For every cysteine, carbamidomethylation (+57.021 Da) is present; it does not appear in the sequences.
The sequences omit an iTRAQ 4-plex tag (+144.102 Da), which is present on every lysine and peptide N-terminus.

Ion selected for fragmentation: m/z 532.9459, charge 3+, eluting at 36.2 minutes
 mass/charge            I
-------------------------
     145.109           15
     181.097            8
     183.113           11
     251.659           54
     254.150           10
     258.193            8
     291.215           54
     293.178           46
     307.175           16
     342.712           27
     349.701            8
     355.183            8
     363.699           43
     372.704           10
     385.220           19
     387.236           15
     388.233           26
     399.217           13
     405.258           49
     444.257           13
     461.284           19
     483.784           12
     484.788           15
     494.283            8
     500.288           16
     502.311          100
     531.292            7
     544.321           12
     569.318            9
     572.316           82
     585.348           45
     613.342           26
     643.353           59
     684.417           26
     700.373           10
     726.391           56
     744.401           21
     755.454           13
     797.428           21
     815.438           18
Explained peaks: 291.215 y1 +K; 405.258 y2 +N; 502.311 y3 +P; 251.659 y3(2+); 258.193 b1 +L; 387.236 b2 +E; 444.257 b3 +G; 572.316 b4 +Q; 643.353 b5 +A; 744.401 b6 +T; 815.438 b7 +A; 388.233 y2-NH3; 585.348 y4-H3PO4; 293.178 y4-H3PO4(2+); 684.417 y5-H3PO4; 342.712 y5-H3PO4(2+); 755.454 y6-H3PO4; 726.391 b6-H2O; 797.428 b7-H2O; 544.321 a4; 500.288 precursor-H3PO4(3+); 145.109 intact tag
Top candidate: LEGQATAVT[Phospho]PNK
Estimated confidence: secure, 99%
Also possible: none
PTMs: phosphorylation on T9
Elemental formula: C60[13C]6H114N17[15N]2O24P
Mass error: -0.3 ppm
Backbone bonds with an ion: 10 of 11
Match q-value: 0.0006
From protein: Oxysterol-binding protein-related protein 11 (OSBPL11, Q9BXB4)
Stretches of unproven order: V8-T9

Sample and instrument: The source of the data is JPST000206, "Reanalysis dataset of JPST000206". The material is from Homo sapiens. Conditions of this sample: strain: HCT116; material: cells; extract: IMAC phosphopeptide enrichment; itraq mix: metastatic clone (116, 117) and non-metastatic parent clone (114, 115). Digest: trypsin. MS/MS acquired on LTQ Orbitrap Velos.